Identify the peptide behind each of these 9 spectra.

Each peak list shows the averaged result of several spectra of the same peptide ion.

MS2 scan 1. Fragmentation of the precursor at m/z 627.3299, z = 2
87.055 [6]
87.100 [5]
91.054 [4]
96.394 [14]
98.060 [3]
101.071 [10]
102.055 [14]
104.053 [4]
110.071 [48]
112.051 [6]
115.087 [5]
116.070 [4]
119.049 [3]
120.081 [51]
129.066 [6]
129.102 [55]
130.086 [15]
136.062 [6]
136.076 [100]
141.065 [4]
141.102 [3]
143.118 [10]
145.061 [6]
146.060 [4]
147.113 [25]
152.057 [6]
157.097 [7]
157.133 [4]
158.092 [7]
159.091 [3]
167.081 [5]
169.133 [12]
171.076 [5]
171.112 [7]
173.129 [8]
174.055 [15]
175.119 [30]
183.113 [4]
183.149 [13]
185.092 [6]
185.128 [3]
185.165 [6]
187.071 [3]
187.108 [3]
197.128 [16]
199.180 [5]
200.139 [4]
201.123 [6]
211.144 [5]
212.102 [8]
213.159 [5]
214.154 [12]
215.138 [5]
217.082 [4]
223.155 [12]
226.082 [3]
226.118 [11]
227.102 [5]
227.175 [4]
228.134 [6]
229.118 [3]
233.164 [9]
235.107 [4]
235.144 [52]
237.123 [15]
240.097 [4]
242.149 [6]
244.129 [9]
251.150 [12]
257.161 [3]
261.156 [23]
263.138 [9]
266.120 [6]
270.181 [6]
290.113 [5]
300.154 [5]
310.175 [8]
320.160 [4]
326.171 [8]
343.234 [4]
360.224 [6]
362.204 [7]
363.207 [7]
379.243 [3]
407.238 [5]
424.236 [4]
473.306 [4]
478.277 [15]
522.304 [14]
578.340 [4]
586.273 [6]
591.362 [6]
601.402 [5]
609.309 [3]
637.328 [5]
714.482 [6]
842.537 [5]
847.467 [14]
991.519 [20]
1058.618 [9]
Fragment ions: 120.08 immonium F, 136.08 immonium Y, 158.09 y(1)-NH3, 175.12 y(1), 226.12 internal-VGS-H2O, 235.14 a(2), 244.13 internal-VGS, 257.16 y(2)-NH3, 263.14 b(2), 320.16 b(3), 326.17 internal-PLD, 424.24 y(7) 2+, 522.30 y(4), 637.33 y(5), 847.47 y(7), 991.52 y(9)
First choice: YVGSPLDFTVR [99%]
Elemental formula: C58H88N14O17; Theoretical neutral mass: 1252.6452 Da

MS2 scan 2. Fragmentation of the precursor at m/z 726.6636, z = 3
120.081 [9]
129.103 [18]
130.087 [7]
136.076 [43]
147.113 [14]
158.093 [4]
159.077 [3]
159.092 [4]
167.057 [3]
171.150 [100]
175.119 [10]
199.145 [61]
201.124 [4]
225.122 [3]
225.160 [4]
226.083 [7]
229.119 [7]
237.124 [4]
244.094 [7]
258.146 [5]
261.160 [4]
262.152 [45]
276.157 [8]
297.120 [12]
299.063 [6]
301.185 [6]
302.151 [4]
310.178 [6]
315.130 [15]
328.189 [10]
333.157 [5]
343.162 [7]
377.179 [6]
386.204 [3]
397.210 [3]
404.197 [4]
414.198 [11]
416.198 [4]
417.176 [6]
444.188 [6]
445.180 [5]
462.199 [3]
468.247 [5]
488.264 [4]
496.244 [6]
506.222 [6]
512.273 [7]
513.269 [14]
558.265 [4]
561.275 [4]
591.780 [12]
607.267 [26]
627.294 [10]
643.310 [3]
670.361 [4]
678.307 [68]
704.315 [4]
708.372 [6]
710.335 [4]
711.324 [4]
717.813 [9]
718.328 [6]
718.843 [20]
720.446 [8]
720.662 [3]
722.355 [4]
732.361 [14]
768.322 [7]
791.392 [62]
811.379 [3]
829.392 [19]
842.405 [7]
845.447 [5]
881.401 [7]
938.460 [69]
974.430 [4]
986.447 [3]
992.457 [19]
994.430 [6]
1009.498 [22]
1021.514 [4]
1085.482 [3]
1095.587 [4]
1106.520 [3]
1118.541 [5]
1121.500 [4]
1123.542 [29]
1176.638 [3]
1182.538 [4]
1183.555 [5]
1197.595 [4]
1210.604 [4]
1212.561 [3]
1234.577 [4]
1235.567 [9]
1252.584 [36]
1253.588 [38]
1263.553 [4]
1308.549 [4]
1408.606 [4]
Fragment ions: 129.10 y(1)-H2O, 130.09 y(1)-NH3, 136.08 immonium Y, 147.11 y(1), 171.15 a(2), 199.15 b(2), 310.18 y(2), 512.27 y(4), 627.29 y(5), 710.34 y(6)-H2O, 711.32 y(6)-NH3, 720.66 precursor-H2O 3+, 811.38 y(7)-H2O, 829.39 y(7), 974.43 y(8)-H2O, 986.45 b(9), 992.46 y(8), 1121.50 y(9), 1408.61 y(12)
First choice: VVGSYTYTDAEYTTDTTYK [99%]
Elemental formula: C97H140N20O37; Theoretical neutral mass: 2176.9688 Da; Taxon: Escherichia coli

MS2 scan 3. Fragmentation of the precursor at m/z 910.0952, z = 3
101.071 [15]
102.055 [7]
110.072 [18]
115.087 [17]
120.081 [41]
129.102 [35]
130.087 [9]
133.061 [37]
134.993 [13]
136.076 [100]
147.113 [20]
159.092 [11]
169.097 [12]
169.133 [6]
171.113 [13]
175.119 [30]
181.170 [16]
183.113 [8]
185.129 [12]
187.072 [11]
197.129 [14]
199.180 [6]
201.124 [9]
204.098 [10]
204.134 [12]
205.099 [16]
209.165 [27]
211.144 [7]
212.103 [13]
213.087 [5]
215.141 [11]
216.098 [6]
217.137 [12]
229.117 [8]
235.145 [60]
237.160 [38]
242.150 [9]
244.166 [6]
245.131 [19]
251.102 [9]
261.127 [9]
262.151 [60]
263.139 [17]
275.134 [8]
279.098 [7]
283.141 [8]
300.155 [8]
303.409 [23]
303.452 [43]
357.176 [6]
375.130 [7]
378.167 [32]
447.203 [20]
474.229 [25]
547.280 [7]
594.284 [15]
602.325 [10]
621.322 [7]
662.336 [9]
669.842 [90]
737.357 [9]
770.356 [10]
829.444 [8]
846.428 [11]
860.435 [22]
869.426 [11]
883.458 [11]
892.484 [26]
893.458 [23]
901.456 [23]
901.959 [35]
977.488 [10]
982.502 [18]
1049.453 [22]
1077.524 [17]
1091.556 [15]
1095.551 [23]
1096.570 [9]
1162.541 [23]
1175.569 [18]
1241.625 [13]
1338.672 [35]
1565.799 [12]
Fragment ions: 102.06 immonium E, 120.08 immonium F, 136.08 immonium Y, 159.09 immonium W, 175.12 y(1), 235.15 a(2), 245.13 b(2)-H2O, 262.15 y(2), 263.14 b(2), 357.18 internal-ENI, 375.13 internal-DC(+57.02)V, 378.17 b(3), 474.23 y(4), 602.33 y(5), 621.32 y(10) 2+, 669.84 y(11) 2+, 737.36 internal-PPWENI, 829.44 y(7), 883.46 y(15) 2+, 1241.63 y(10), 1338.67 y(11)
First choice: YVDYFDC(+57.02)VITNPPWENIKPDSR [90%]
Elemental formula: C124H178N30O38S; Theoretical neutral mass: 2727.2639 Da

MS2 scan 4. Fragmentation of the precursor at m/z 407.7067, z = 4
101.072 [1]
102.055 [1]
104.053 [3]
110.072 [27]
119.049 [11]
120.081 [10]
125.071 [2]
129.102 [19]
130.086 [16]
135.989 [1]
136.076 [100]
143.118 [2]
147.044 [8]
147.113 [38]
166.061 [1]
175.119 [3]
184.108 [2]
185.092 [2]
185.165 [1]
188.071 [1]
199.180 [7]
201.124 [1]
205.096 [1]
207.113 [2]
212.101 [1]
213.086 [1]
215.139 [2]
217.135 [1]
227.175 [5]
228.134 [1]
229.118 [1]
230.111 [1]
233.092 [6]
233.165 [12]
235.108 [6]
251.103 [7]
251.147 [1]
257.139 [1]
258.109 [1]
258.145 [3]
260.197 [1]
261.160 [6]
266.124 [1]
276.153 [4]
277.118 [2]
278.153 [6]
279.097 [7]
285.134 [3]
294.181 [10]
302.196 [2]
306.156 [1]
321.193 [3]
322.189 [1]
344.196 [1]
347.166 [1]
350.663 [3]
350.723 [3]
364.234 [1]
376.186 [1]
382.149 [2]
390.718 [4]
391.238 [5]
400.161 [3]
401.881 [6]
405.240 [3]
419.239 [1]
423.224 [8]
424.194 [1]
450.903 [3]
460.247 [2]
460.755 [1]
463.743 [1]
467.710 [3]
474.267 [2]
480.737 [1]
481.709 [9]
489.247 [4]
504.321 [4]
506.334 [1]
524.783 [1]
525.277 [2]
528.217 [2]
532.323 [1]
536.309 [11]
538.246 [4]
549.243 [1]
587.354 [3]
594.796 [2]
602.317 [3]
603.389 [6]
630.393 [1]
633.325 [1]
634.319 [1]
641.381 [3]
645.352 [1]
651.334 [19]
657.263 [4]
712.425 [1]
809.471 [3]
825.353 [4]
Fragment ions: 101.07 immonium Q, 102.06 immonium E, 104.05 immonium M, 110.07 immonium H, 120.08 immonium F, 129.10 y(1)-H2O, 130.09 y(1)-NH3, 136.08 immonium Y, 147.11 y(1), 199.18 internal-IL-CO, 227.18 internal-IL, 230.11 internal-QE-CO, 251.15 internal-HI, 257.14 internal-FH-CO, 258.11 internal-QE, 266.12 internal-HQ, 278.15 y(2), 285.13 internal-FH, 306.16 internal-PAH, 321.19 y(5) 2+, 322.19 internal-AHI, 364.23 internal-HIL, 391.24 y(3), 401.88 y(10) 3+, 405.24 y(7) 2+, 419.24 internal-PAHI, 460.76 y(8)-H2O 2+, 504.32 y(4), 524.78 y(9)-H2O 2+, 525.28 y(9)-NH3 2+, 532.32 internal-PAHIL, 602.32 y(10) 2+, 641.38 y(5), 712.43 y(6), 809.47 y(7)
First choice: YNFHQEPAHILMK [99%]
Elemental formula: C75H110N20O19S; Theoretical neutral mass: 1626.7977 Da

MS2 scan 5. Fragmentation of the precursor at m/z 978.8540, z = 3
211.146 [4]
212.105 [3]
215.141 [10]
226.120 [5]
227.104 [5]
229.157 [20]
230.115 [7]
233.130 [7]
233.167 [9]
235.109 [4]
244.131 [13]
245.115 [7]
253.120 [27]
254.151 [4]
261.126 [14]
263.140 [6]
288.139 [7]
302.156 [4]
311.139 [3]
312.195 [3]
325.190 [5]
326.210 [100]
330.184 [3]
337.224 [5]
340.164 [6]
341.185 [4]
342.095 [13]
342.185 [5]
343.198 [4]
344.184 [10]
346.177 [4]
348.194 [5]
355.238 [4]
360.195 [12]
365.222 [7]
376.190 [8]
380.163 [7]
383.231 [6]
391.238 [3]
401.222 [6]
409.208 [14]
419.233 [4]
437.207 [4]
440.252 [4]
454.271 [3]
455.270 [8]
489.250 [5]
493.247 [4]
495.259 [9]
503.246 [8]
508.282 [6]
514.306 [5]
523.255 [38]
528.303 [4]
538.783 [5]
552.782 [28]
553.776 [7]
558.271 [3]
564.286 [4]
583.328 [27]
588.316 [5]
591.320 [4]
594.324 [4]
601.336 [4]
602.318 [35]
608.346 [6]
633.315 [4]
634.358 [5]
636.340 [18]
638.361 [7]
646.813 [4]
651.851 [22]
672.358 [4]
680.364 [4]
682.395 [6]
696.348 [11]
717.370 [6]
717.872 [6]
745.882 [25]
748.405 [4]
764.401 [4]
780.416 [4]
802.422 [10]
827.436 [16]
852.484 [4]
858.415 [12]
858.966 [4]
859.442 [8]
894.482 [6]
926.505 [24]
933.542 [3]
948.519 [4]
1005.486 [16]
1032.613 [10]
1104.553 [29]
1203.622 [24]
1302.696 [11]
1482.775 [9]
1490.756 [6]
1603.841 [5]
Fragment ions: 235.11 y(2)-H2O, 253.12 y(2), 288.14 internal-VMG, 302.16 internal-MGL, 330.18 internal-VVM, 343.20 internal-AISA, 348.19 y(3)-H2O, 355.24 internal-GLIA, 401.22 internal-VMGL, 419.23 internal-SAIF, 495.26 internal-AIFY, 503.25 b(9) 2+, 552.78 b(10) 2+, 558.27 b(5), 602.32 b(11) 2+, 651.85 b(12) 2+, 717.37 b(13) 2+, 717.87 b(13) 2+ isotope, 745.88 b(14) 2+, 802.42 b(15) 2+, 858.42 b(8), 858.97 b(16) 2+, 894.48 b(17) 2+, 1005.49 b(9), 1104.55 b(10), 1203.62 b(11), 1302.70 b(12), 1490.76 b(14), 1603.84 b(15)
First choice: YSGHISNVFVVVMGLIAISAIFYSLFS [99%]
Elemental formula: C141H212N30O36S; Theoretical neutral mass: 2933.5401 Da; Taxon: Escherichia coli

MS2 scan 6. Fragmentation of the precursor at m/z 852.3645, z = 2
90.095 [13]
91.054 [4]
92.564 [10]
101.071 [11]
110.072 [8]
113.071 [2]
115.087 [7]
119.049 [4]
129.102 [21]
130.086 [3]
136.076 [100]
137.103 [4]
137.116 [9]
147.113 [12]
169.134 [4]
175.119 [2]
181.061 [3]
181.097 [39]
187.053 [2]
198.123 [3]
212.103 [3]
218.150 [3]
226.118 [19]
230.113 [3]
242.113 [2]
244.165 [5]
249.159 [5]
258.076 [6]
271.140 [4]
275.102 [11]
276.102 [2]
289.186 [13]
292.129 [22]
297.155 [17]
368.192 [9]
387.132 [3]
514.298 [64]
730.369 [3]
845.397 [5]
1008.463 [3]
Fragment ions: 101.07 immonium Q, 129.10 y(1)-H2O, 130.09 y(1)-NH3, 136.08 immonium Y, 147.11 y(1), 198.12 internal-PQ-CO, 212.10 internal-QT-H2O, 218.15 y(2), 226.12 internal-PQ, 230.11 internal-QT, 271.14 internal-QAA, 275.10 b(2)-NH3, 276.10 internal-TCA, 289.19 y(3), 292.13 b(2), 297.16 internal-PQA, 368.19 internal-PQAA, 514.30 y(5), 730.37 y(7), 845.40 y(8), 1008.46 y(9)
First choice: YQTCAEYDTDPQAAK [99%]
Elemental formula: C72H106N18O28S; Theoretical neutral mass: 1702.7145 Da; Taxon: Escherichia coli

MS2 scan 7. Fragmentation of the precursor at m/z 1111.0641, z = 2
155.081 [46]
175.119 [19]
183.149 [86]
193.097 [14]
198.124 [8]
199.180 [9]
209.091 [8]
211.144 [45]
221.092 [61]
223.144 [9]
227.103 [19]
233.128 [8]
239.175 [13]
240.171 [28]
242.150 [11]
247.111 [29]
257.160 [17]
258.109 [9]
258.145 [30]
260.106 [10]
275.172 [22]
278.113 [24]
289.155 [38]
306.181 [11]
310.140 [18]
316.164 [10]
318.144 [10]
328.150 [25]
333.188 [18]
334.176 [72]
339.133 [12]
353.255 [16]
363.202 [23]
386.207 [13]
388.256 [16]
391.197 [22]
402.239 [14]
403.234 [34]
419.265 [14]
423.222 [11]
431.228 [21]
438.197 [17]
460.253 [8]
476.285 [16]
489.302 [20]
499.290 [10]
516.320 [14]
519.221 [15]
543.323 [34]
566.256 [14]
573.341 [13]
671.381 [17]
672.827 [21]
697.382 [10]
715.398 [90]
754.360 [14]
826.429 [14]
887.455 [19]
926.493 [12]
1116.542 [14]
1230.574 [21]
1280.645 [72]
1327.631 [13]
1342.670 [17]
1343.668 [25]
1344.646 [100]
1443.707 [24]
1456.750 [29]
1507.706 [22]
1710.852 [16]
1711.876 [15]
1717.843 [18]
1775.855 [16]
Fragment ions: 193.10 a(2), 221.09 b(2), 257.16 y(2)-H2O, 258.15 y(2)-NH3, 275.17 y(2), 306.18 a(3), 310.14 internal-PET-H2O, 316.16 b(3)-H2O, 328.15 internal-PET, 334.18 b(3), 388.26 y(3), 431.23 internal-GPIY, 489.30 y(4), 672.83 y(11) 2+, 697.38 y(6)-H2O, 715.40 y(6), 754.36 y(12) 2+, 826.43 y(7)-NH3, 926.49 y(8)-CH4SO, 1230.57 y(10)-NH3, 1280.65 y(11)-CH4SO, 1327.63 y(11)-NH3, 1344.65 y(11), 1443.71 y(12)-CH4SO, 1507.71 y(12), 1710.85 y(15)-CH4SO, 1711.88 y(15)-CH4SO isotope, 1717.84 y(14)
First choice: YGIIGPIYPQEM(+15.99)QPETLQK [99%]
Elemental formula: C101H157N23O31S; Theoretical neutral mass: 2220.1137 Da; Taxon: Escherichia coli

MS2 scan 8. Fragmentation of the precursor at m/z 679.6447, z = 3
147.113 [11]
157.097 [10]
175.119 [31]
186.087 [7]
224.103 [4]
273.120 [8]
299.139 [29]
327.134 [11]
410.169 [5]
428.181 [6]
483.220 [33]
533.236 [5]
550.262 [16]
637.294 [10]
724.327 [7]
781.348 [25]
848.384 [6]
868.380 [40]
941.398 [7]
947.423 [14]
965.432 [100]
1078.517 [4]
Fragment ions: 175.12 y(1), 186.09 internal-GQ, 273.12 y(2)-NH3, 299.14 a(2), 327.13 b(2), 410.17 b(3)-H2O, 428.18 b(3), 483.22 y(9) 2+, 533.24 y(4)-NH3, 550.26 y(4), 637.29 y(5), 724.33 y(6), 781.35 y(7), 868.38 y(8), 941.40 b(9)-H2O, 947.42 y(9)-H2O, 965.43 y(9), 1078.52 y(10)
First choice: YYTATSSGQLPSGSSPYDR [99%]
Elemental formula: C88H129N23O33; Theoretical neutral mass: 2035.9123 Da; Taxon: Escherichia coli

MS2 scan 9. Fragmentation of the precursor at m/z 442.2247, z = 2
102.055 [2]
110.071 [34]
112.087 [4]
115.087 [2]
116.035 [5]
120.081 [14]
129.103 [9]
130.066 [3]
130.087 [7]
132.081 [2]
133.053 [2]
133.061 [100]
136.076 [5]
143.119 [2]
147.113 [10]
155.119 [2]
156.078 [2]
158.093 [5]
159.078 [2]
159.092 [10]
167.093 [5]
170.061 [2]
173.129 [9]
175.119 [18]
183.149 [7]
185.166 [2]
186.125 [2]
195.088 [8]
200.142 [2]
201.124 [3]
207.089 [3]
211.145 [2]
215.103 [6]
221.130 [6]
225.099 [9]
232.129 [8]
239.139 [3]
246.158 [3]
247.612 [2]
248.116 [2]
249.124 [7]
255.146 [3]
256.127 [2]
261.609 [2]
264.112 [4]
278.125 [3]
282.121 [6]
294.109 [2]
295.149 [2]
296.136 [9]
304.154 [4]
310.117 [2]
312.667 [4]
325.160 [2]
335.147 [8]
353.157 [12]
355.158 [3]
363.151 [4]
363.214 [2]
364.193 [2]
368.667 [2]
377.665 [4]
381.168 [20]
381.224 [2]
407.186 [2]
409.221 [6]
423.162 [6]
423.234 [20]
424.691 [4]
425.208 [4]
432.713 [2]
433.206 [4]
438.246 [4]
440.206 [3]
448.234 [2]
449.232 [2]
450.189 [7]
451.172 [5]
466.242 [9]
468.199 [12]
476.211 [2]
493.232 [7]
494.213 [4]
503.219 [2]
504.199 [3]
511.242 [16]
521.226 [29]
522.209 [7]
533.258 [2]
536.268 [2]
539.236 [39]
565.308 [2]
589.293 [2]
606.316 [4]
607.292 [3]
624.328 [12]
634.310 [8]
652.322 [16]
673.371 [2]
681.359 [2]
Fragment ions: 110.07 immonium H, 116.04 y(1)-NH3, 133.06 y(1), 159.08 internal-SA, 159.09 immonium W, 167.09 internal-GH-CO, 195.09 internal-GH, 207.09 internal-HS-H2O, 215.10 y(2)-NH3, 225.10 internal-HS, 232.13 y(2), 264.11 internal-GHS-H2O, 278.13 internal-HSA-H2O, 282.12 internal-GHS, 296.14 internal-HSA, 353.16 internal-GHSA, 381.17 b(3), 409.22 internal-HSAI, 440.21 a(4), 450.19 b(4)-H2O, 468.20 b(4), 511.24 a(5), 521.23 b(5)-H2O, 539.24 b(5), 624.33 a(6), 634.31 b(6)-H2O, 652.32 b(6)
First choice: WGHSAIVN [99%]
Elemental formula: C40H58N12O11; Theoretical neutral mass: 882.4348 Da; Taxon: Escherichia coli

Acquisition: The sample originates from Escherichia coli. Fragmented using HCD.